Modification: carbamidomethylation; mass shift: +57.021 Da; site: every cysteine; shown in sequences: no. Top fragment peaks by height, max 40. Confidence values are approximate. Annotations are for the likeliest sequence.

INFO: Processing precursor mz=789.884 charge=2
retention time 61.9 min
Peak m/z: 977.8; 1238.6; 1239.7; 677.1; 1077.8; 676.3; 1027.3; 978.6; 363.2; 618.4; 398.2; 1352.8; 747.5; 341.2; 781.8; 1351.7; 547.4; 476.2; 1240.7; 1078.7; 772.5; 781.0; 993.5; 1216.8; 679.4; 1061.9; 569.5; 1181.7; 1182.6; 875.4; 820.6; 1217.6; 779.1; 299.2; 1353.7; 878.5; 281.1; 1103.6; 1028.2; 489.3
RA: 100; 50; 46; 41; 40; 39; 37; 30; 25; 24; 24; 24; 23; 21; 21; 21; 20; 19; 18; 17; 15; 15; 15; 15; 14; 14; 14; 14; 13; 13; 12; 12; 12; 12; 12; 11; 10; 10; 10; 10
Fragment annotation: 363.2 is y3 +TSR | 476.2 is y4 +L | 547.4 is y5 +A | 618.4 is y6 +A | 747.5 is y7 +E | 878.5 is y8 +M | 993.5 is y9 +D | 1181.7 is y11 +GM | 1238.6 is y12 +G | 1351.7 is y13 +I | 676.3 is y13++ | 341.2 is b3 +NII | 398.2 is b4 +G | 1103.6 is b11 | 1216.8 is b12 +L | 569.5 is b6-NH3 | 781.0 is precursor-H2O++ | 1217.6 is b12 M+1 | 1239.7 is y12 M+1
Ranked matches:
  NIIGGMDMEAALTSR, 0.99
PTMs: none | Formula: C64H111N19O23S2 | Matched intensity: 47% | Bonds covered: 10 of 14 | Taxon: Cutibacterium granulosum | Neutral mass: 1577.753 Da | Order not fixed by the main ion series: N1-I2, G5-M6, T13-R15

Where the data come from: Material from Cutibacterium granulosum DSM 20700 was analysed. Peptides were produced with trypsin as the protease. How were the spectra acquired? On Orbitrap Fusion Lumos, using CID. Low-resolution MS/MS; allow 0.5 m/z on fragment masses.